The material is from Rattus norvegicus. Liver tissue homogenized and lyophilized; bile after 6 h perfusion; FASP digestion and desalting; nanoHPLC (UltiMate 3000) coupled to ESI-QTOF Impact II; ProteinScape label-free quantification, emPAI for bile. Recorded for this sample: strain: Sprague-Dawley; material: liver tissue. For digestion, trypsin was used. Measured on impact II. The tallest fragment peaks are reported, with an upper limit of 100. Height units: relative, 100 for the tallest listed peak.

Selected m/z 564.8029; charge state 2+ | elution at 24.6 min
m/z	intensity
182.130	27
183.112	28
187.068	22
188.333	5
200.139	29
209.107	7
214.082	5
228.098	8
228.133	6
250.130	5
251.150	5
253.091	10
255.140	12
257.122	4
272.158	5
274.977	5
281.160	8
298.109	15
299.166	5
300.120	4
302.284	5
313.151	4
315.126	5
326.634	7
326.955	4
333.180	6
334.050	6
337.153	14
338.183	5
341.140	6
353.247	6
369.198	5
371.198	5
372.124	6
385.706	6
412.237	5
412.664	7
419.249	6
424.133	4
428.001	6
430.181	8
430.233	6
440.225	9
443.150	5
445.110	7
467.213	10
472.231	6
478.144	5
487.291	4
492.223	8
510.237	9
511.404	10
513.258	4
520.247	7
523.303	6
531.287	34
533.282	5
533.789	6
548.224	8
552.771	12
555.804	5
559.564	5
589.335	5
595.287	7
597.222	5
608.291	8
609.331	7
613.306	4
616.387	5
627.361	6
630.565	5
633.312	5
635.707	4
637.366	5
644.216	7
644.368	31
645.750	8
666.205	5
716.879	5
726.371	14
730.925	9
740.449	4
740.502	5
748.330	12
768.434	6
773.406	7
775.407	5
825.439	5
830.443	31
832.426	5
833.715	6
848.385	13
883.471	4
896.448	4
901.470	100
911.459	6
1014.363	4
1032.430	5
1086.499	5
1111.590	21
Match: QVAGEITTGPR [99%]
Molecular formula: C47H81N15O17 | Calculated mass: 1127.5935 Da | Error: -2.0 ppm | Bond coverage: 6 of 10 | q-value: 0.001 | Neutral mass: 1127.591 Da | Specificity: one end was not made by the enzyme
Ions assigned:
430.233: y4
531.287: y5
644.368: y6
773.406: y7
830.443: y8
901.470: y9
228.133: b2
299.166: b3
255.140: y2-NH3
412.237: y4-H2O
883.471: y9-H2O
281.160: b3-H2O
338.183: b4-H2O
467.213: b5-H2O
200.139: a2
555.804: p-H2O²⁺